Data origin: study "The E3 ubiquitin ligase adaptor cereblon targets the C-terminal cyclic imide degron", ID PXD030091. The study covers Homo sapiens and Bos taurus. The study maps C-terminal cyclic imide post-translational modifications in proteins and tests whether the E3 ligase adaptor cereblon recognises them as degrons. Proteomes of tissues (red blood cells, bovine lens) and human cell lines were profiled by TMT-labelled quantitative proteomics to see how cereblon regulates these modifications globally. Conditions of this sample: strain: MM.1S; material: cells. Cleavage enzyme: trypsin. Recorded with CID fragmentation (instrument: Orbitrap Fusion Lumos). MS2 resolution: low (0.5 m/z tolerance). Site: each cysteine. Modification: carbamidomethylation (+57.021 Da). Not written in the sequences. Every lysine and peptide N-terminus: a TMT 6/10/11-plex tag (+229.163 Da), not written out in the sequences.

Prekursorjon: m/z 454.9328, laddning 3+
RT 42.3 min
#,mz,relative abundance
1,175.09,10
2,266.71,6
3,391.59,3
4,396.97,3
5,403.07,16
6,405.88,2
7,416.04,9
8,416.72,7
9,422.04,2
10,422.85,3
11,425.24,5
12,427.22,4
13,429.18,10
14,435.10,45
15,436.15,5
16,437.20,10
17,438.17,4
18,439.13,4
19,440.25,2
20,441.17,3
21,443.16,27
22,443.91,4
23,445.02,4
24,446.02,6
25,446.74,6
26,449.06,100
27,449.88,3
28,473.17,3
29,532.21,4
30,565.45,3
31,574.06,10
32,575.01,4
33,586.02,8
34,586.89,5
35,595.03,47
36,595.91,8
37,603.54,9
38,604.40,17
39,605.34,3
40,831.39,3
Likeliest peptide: EKDNSRR (75%)
Fragment ions:
- y1, 175.09
- y4, 532.21
- y4++, 266.71
- b3, 831.39
- b4++, 473.17
- b6++, 595.03
- b6-H2O++, 586.02
- p-H2O+++, 449.06